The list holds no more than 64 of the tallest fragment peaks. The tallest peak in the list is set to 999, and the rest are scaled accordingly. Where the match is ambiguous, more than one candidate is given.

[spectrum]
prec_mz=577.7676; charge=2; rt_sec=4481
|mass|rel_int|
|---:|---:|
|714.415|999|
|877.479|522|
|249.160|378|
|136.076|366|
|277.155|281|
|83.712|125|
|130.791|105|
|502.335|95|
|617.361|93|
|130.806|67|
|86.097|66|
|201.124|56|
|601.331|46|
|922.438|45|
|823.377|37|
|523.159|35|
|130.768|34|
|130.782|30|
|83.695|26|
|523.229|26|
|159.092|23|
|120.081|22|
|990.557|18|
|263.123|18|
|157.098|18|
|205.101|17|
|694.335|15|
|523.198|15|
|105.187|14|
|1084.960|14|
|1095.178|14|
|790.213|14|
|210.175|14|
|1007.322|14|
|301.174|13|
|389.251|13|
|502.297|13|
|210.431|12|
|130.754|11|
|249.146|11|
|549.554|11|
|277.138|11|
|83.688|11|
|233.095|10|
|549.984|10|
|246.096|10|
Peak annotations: 922.438 y7; 823.377 y6; 159.092 W immonium; 120.081 F immonium; 205.101 y1; 694.335 y5; 233.095 b2
Call: TMVEAFDRW - 0.90
Mods: none | Calculated mass: 1153.5226 Da | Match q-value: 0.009 | From protein: General transcription factor 3C polypeptide 1 (GTF3C1, Q12789) | Protein positions: 137-145
Likely interfering peptide: YLYPDITRL, 2+, precursor 577.32. Ions: 277.155 b2; 389.251 y3; 502.335 y4; 617.361 y5; 714.415 y6; 877.479 y7

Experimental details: The sample was prepared from Homo sapiens. Sample details: strain: Fibro-iPSC; material: cells; treatment: interferon gamma; dose: 40 ng/mL; time: 72 hours; extract: MHC class I immunoprecipitation (W6/32). No digest: the peptides were measured without adding a protease. Source instrument: Q Exactive HF.